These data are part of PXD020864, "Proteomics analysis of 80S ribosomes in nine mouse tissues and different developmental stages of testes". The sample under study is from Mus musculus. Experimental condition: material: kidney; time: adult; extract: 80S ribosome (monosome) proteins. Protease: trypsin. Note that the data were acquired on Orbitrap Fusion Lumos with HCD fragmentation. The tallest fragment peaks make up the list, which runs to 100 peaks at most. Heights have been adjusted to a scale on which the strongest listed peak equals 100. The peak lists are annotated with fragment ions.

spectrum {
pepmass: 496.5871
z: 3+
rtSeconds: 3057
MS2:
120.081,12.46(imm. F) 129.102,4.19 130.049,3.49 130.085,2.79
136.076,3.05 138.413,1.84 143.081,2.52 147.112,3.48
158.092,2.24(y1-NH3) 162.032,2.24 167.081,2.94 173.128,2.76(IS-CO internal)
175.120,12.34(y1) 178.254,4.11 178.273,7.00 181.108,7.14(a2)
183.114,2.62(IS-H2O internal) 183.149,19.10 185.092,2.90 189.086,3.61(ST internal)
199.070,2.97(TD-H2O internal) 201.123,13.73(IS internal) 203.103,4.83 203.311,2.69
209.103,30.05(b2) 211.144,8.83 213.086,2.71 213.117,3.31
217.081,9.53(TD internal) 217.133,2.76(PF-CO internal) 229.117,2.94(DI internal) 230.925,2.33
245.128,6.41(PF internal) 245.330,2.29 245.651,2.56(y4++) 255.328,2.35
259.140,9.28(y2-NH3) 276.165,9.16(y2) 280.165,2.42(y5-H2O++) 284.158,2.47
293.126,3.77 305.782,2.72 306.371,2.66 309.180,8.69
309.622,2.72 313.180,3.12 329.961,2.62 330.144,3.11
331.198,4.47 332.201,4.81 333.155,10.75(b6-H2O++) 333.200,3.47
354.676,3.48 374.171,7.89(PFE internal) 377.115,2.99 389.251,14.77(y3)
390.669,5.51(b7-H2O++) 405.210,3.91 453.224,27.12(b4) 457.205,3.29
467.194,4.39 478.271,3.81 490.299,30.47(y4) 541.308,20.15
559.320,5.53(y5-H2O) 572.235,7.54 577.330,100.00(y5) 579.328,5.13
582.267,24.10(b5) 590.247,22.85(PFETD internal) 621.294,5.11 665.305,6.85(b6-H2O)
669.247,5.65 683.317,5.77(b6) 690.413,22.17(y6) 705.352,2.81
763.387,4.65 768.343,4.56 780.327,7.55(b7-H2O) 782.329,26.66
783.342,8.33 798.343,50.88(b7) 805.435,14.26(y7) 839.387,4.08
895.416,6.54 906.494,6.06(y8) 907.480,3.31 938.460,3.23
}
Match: HAPFETDISTLTR
Match confidence: confident
Not ruled out: none in contention
Calculated monoisotopic mass: 1486.7416 Da
Mass error: -1.4 ppm
Intensity explained: 65%
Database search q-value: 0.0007
Species: Mus musculus